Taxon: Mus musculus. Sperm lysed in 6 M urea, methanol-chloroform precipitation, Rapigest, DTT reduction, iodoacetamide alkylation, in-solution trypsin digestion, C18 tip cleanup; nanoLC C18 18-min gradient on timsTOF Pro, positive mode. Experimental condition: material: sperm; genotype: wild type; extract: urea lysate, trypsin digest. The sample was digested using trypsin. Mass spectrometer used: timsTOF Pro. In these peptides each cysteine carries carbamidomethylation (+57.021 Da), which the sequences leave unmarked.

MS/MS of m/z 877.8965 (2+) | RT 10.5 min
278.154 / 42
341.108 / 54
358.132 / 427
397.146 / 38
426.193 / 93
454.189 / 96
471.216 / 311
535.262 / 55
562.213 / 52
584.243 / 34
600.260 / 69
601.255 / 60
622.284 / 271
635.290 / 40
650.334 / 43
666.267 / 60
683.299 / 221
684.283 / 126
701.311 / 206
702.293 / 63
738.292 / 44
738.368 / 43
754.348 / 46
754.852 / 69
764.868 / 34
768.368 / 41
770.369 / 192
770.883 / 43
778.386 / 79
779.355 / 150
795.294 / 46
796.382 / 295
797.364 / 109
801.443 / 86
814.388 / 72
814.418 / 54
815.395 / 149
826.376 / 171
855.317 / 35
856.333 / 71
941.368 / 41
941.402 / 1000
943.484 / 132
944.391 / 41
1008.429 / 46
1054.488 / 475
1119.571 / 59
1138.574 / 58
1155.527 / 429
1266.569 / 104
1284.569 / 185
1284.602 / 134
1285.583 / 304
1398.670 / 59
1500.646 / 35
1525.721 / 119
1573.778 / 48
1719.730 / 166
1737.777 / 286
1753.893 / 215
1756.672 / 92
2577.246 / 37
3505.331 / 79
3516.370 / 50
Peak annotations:
941.40 → y8
1054.49 → y9
1155.53 → y10
358.13 → b3
471.22 → b4
796.38 → b7-H2O
622.28 → y5
683.30 → b6-H2O
701.31 → b6
1284.57 → y11
826.38 → y7
684.28 → b6-NH3
1525.72 → y13
797.36 → b7-NH3
1266.57 → y11-H2O
454.19 → b4-NH3
814.39 → b7
754.85 → y13-NH3²⁺
600.26 → b5
535.26 → y4
341.11 → b3-NH3
754.35 → y13-H2O²⁺
278.15 → y2
Best match: DNQIETLN[+0.9840]GFSQEMK [high, 99%]
Mods: deamidation on N8; Chemical formula: C73H115N19O29S; Calculated monoisotopic mass: 1753.7829 Da; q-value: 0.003; Source protein: Leucine-rich repeat-containing protein 23 (Lrrc23, O35125); Location: 228-242; Organism: Mus musculus; Stretches of unproven order: D1-N2, G9-F10, Q12-E13, M14-K15